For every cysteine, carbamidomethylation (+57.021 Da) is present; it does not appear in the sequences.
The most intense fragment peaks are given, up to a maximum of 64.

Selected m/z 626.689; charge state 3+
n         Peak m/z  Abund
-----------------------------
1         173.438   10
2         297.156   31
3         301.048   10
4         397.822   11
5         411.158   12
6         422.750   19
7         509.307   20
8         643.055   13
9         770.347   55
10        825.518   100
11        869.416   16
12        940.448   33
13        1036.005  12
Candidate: HILM[Oxidation]DSGVALPAQIVLGK, 60%
Measured neutral mass: 1877.045 Da
Peak labels:
- 825.52: y8+
- 770.35: b7+
- 869.42: b8+
- 940.45: b9+
- 297.16: PAQ internal
- 509.31: PAQIV internal

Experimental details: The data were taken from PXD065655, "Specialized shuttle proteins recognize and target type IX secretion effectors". Sample species: Flavobacterium johnsoniae. Recorded for this sample: strain: CJ1827 (streptomycin-resistant derivative of ATCC 17061); material: cell lysate; medium: Casitone Yeast Extract (CYE); extract: anti-GFP co-immunoprecipitation after DSSO cross-linking. Cleaved with trypsin. Source instrument: Q Exactive Plus. The peak lists were processed by MaxQuant, which moves fragments of known charge to their 1+ m/z.